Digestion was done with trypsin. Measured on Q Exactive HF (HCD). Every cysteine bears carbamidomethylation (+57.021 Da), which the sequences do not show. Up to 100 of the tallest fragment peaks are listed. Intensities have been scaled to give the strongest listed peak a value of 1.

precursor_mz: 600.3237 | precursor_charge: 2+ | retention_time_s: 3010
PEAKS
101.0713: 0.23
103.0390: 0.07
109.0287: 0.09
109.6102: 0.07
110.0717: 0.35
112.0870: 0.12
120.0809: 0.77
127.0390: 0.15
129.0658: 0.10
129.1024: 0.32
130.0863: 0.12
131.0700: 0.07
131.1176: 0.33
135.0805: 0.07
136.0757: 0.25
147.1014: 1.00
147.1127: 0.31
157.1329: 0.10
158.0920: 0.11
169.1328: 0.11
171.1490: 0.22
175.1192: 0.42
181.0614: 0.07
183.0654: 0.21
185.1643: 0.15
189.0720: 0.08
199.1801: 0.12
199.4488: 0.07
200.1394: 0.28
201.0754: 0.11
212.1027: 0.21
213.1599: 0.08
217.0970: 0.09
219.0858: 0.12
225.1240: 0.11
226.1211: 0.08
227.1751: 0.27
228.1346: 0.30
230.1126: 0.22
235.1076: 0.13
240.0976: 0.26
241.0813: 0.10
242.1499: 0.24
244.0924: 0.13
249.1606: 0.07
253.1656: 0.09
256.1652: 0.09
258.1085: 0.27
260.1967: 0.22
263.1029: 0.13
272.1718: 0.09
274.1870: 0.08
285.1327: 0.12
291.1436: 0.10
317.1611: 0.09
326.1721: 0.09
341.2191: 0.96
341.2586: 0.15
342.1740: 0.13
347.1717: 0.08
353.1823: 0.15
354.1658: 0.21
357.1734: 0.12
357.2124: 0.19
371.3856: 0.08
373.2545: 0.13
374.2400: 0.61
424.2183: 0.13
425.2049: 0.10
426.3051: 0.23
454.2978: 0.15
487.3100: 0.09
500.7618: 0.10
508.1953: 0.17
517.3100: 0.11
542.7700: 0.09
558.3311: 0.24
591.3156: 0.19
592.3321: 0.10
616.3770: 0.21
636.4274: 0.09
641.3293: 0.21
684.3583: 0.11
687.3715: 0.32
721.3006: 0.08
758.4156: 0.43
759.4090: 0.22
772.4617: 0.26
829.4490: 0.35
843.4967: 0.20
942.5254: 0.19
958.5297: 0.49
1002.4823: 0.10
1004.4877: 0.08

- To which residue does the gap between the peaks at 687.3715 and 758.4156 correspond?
  The two peaks differ by 71.0441; this matches alanine (A), residue mass 71.0371.

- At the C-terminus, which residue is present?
  That is arginine (R).

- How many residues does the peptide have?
  Residue count: 11.

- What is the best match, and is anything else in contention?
  QELAAEAAQLR, probability 0.99

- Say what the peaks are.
  * 101.0713 = a1
* 112.0870 = immonium R-NH3
* 158.0920 = y1-NH3
* 175.1192 = y1
* 230.1126 = a2
* 240.0976 = b2-H2O
* 241.0813 = b2-NH3
* 256.1652 = int(LAA)
* 258.1085 = b2
* 353.1823 = b3-H2O
* 354.1658 = b3-NH3
* 424.2183 = b4-H2O
* 425.2049 = b4-NH3
* 558.3311 = y5
* 591.3156 = prec-H2O^2
* 687.3715 = y6
* 758.4156 = y7
* 829.4490 = y8
* 942.5254 = y9

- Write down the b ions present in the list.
  b2.

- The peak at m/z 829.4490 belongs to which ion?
  At m/z 829.4490 the ion is y8, which denotes the last 8 residues (AAEAAQLR), charge 1+.